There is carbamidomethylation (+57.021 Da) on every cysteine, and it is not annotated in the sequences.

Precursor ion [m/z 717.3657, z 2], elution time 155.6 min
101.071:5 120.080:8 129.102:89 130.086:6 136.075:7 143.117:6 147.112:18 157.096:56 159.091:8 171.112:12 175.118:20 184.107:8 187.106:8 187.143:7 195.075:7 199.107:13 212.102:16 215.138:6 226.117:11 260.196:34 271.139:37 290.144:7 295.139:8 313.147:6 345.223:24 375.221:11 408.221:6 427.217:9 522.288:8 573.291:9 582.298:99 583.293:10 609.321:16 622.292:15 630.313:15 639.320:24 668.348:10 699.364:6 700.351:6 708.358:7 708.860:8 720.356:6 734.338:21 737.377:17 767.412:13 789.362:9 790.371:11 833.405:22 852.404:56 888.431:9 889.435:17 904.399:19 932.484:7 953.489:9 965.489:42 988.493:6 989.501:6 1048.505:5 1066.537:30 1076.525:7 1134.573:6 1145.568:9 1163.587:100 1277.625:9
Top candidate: GVNPTLDQSFDLK (confidence 99%)
Modifications: none
Chemical formula: C63H100N16O22
Monoisotopic mass: 1432.7198 Da
Precursor error: -2.1 ppm
Explained intensity: 72%
Bonds covered: 11 of 12
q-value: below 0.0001
Precursor neutral mass: 1432.717 Da
Stretches of unproven order: G1-V2
Annotation: y1 (147.112), y2 (260.196), y3 (375.221), y4 (522.288), y5 (609.321), y6 (737.377), y7 (852.404), y8 (965.489), y9 (1066.537), y10 (1163.587), y10²⁺ (582.298), y11 (1277.625), y11²⁺ (639.320), b2 (157.096), b3 (271.139), y1-NH3 (130.086), y6-NH3 (720.356), y10-H2O (1145.568), y10-H2O²⁺ (573.291), y11-H2O²⁺ (630.313), a2 (129.102), parent-H2O²⁺ (708.358), internal PT-CO (171.112), internal NP-CO (184.107), internal TL-CO (187.143), internal PT (199.107), internal NP (212.102), internal TL (215.138), internal NPT-H2O (295.139), internal NPT (313.147), internal PTLD (427.217), immonium Q (101.071), immonium F (120.080), parent-H2O²⁺ iso1 (708.860)

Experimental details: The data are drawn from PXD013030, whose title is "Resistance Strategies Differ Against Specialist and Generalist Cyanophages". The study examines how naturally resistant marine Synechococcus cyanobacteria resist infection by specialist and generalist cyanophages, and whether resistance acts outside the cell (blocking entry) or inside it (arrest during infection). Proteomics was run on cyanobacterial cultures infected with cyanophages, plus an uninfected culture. Proteins were digested with trypsin. Which instrument and fragmentation? Q Exactive and HCD.